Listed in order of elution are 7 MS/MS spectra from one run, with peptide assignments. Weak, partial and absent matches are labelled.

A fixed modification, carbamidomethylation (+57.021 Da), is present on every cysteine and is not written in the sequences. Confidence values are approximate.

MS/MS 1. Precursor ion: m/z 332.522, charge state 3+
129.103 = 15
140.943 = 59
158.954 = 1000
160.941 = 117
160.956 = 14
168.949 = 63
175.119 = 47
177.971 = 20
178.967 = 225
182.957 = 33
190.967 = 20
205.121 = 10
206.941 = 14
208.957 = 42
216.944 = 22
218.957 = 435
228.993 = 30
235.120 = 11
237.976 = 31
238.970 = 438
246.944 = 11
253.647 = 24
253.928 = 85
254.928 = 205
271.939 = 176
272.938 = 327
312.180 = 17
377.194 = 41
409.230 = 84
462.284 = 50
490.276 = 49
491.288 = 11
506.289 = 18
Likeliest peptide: RYGLPPHR (prob. 0.90)
Fragment ions:
175.12  y1
205.12  y3++
253.65  y4++
312.18  y2
377.19  b3
409.23  y3
462.28  a4
490.28  b4
506.29  y4

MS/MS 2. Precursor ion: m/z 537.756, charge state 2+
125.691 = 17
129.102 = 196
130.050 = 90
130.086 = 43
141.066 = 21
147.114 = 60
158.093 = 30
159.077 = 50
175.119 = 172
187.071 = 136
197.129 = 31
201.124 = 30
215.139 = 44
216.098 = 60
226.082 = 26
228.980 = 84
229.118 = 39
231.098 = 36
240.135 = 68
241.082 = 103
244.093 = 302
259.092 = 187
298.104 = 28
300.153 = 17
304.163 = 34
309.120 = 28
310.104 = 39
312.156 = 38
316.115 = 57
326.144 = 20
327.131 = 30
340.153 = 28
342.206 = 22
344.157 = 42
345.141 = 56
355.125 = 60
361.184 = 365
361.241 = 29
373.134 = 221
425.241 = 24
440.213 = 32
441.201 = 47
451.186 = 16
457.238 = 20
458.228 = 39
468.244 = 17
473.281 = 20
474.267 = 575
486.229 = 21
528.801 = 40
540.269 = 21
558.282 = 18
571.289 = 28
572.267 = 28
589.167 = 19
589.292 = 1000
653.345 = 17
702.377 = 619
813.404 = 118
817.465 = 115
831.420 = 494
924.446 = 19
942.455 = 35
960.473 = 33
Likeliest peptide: GGEEIDLGER (prob. 0.99)
Fragment ions:
158.09  y1-NH3
159.08  internal-GE-CO
175.12  y1
187.07  internal-GE
201.12  internal-ID-CO
216.10  a3
226.08  b3-H2O
229.12  internal-ID
231.10  internal-EE-CO
241.08  internal-EE-H2O
244.09  b3
259.09  internal-EE
298.10  internal-GEE-H2O
300.15  internal-LGE
304.16  y2
316.12  internal-GEE
344.16  y3-NH3
345.14  a4
355.13  b4-H2O
361.18  y3
373.13  b4
457.24  y4-NH3
474.27  y4
571.29  y5-H2O
572.27  y5-NH3
589.29  y5
702.38  y6
813.40  y7-H2O
831.42  y7
942.46  y8-H2O
960.47  y8

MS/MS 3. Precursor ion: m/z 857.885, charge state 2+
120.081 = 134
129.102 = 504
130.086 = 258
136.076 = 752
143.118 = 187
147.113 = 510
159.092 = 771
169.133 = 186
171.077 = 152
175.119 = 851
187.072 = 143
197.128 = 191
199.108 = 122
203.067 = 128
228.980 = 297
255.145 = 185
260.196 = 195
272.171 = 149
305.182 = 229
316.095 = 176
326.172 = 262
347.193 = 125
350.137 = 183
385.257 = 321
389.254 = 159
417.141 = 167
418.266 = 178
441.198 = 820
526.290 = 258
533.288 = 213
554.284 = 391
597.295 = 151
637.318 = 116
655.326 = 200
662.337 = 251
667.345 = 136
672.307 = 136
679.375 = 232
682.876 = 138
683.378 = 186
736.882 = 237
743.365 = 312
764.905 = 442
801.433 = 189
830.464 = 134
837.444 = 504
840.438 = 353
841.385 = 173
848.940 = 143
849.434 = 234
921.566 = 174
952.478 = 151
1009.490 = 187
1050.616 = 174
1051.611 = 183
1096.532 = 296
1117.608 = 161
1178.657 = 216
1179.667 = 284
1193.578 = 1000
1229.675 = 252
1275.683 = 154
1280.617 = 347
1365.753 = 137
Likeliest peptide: DSMTSPSGDGIYDTLR (prob. 0.99)
Fragment ions:
136.08  imm. Y
175.12  y1
203.07  b2
316.10  b3-H2O
389.25  y3
417.14  b4-H2O
597.30  y11++
667.35  y5
837.44  y7
952.48  y8
1009.49  y9
1096.53  y10
1193.58  y11
1280.62  y12

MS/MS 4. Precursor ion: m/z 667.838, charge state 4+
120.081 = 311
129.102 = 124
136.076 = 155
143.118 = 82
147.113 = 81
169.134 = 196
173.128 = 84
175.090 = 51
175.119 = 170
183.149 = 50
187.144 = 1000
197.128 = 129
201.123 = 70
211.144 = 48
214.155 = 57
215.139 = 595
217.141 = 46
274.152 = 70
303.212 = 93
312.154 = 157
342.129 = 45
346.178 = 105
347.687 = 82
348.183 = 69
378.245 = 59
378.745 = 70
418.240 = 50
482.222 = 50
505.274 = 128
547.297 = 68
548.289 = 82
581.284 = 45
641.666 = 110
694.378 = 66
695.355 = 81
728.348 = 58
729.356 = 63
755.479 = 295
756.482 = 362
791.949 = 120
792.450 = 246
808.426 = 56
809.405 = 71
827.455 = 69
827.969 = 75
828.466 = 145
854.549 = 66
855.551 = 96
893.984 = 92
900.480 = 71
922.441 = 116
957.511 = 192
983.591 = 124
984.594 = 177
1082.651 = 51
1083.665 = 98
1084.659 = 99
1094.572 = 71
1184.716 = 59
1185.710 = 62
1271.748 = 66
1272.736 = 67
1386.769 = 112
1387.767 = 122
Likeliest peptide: QIVSHFLPEDFNFHGPANISSGVR (prob. 0.90)
Fragment ions:
120.08  imm. F
175.12  y1
214.16  a2
274.15  b5-H2O++
342.13  internal-PED
347.69  b6-H2O++
348.18  b6-NH3++
418.24  y4
505.27  y5
547.30  b5-H2O
548.29  b5-NH3
695.36  b6-NH3
808.43  b7-NH3
900.48  y9
922.44  y17++
957.51  y10
1094.57  y11
Looks chimeric with: TLMAPVDSTVEVPIIEKR (3+), giving b2 215.14, y2 303.21, b3 346.18, y6 755.48, y7 854.55, y8 983.59, y9 1082.65

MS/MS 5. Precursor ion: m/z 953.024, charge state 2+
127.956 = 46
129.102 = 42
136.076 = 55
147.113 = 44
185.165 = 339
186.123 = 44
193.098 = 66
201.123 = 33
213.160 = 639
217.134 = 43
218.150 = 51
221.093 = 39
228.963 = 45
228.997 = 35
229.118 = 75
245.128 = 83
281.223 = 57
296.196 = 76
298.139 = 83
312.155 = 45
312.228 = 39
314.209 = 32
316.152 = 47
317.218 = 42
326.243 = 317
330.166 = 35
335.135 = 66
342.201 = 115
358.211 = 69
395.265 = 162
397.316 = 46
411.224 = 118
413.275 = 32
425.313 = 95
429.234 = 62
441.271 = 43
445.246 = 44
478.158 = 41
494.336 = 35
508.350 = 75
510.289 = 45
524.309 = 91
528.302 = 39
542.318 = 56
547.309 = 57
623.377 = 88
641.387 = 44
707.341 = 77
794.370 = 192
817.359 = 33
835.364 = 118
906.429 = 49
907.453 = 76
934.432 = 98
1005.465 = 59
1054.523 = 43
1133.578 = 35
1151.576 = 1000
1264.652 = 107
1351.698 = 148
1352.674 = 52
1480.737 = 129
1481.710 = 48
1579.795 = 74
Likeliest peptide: LVIVESLPFISCTEVAK (prob. 0.99)
Fragment ions:
129.10  y1-H2O
147.11  y1
185.17  a2
201.12  y2-NH3
213.16  b2
217.13  internal-PF-CO
218.15  y2
229.12  internal-VE
245.13  internal-PF
298.14  internal-VES-H2O
312.16  internal-ESL-H2O
312.23  internal-VIV
316.15  internal-VES
317.22  y3
326.24  b3
330.17  internal-ESL
342.20  internal-IVE
358.21  internal-LPF
397.32  a4
425.31  b4
429.23  y4-NH3
441.27  internal-VIVE
445.25  internal-SLPF
478.16  internal-SCTE
547.31  y5
623.38  b6-H2O
641.39  b6
707.34  y6
794.37  y7
907.45  y8
1054.52  y9
1151.58  y10
1264.65  y11
1351.70  y12
1480.74  y13
1579.80  y14

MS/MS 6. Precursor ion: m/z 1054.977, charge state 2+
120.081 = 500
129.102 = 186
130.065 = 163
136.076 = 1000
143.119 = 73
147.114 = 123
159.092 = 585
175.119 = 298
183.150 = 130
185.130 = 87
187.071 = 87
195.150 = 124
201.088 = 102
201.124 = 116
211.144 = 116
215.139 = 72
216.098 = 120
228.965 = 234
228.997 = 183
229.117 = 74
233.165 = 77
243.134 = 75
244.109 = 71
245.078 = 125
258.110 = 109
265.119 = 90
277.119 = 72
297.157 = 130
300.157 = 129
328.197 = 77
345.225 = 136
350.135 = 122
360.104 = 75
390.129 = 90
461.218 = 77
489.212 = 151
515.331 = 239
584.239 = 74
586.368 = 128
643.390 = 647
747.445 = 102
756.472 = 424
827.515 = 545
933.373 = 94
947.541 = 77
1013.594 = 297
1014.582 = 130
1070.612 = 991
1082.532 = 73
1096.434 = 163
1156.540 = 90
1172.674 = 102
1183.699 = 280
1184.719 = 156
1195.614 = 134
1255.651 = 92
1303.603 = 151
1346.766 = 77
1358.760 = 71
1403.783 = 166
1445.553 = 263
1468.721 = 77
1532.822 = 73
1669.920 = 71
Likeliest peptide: EYDEDYVLWLM[+15.9949]DNLFK (prob. 0.60) / something unlisted (prob. 0.40)
Fragment ions:
120.08  imm. F
129.10  y1-H2O
136.08  imm. Y
147.11  y1
159.09  imm. W
265.12  a2
360.10  internal-DED
390.13  b3-H2O
1082.53  y8
1195.61  y9

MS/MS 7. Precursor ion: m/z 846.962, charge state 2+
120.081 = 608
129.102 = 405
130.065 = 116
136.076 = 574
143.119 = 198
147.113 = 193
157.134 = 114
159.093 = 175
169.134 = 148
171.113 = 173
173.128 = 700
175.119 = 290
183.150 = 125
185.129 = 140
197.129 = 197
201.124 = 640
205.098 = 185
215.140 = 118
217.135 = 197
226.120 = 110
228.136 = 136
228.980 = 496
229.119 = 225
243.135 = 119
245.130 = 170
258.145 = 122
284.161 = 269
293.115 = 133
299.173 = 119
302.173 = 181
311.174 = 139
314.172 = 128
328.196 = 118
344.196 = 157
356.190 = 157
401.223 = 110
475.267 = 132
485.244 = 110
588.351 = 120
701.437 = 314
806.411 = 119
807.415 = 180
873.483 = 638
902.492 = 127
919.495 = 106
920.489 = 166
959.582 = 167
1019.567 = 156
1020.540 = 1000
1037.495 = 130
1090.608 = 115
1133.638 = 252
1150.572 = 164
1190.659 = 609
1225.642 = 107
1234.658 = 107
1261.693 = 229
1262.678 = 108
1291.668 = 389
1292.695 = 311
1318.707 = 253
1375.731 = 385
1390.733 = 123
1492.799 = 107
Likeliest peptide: FGIGGAGLFGDLQALTR (prob. 0.90)
Fragment ions:
120.08  imm. F
175.12  y1
205.10  b2
228.14  internal-GIG
299.17  internal-IGGA
485.24  b6-H2O
588.35  y5
701.44  y6
873.48  y8
1020.54  y9
1133.64  y10
1190.66  y11
1261.69  y12
1318.71  y13
1375.73  y14

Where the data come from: Conditions of this sample: organism: Metallosphaera javensis; material: whole cells; treatment: none (host monoculture). Enzyme: trypsin. Spectra were acquired by HCD fragmentation; the instrument was Orbitrap Exploris 480.